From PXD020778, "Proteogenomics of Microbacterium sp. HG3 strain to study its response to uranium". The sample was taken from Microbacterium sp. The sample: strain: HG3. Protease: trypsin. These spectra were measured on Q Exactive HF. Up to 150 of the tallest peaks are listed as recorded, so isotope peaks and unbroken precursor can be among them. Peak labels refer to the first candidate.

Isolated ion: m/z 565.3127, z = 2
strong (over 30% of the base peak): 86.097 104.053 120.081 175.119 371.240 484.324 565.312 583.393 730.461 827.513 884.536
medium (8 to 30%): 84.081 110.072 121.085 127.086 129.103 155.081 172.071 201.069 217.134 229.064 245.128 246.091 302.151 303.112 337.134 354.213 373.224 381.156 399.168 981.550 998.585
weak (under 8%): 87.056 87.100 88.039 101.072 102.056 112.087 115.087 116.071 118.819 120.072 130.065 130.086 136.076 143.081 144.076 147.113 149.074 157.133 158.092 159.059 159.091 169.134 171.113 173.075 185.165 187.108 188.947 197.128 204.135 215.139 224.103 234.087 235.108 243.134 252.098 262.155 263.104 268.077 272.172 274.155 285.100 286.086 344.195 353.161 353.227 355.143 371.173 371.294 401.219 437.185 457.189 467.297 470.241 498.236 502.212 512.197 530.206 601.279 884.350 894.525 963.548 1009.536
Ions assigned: 175.119 -> y1 | 371.240 -> y3 | 484.324 -> y4 | 583.393 -> y5 | 730.461 -> y6 | 827.513 -> y7 | 884.536 -> y8 | 998.585 -> y9 | 246.091 -> b2 | 303.112 -> b3 | 158.092 -> y1-NH3 | 353.227 -> y3-H2O | 354.213 -> y3-NH3 | 467.297 -> y4-NH3 | 981.550 -> y9-NH3 | 229.064 -> b2-NH3 | 285.100 -> b3-H2O | 286.086 -> b3-NH3 | 530.206 -> b5-NH3 | 565.312 -> precursor 2+ | 127.086 -> GP-CO internal | 144.076 -> NG-CO internal | 155.081 -> GP internal | 169.134 -> PV-CO internal | 172.071 -> NG internal | 197.128 -> PV internal | 217.134 -> PF-CO internal | 245.128 -> PF internal | 302.151 -> GPF internal | 344.195 -> PFV internal | 401.219 -> GPFV internal | 86.097 -> L/I immonium | 87.056 -> N immonium | 104.053 -> M immonium | 112.087 -> R-NH3 immonium | 120.081 -> F immonium | 87.100 -> L/I immonium 13C | 121.085 -> F immonium 13C | 173.075 -> NG internal 13C
Leading candidate: MNGPFVLPVR, confident
Mods: none; Chemical formula: C52H84N14O12S; Theoretical neutral mass: 1128.6114 Da; Explained intensity: 78%; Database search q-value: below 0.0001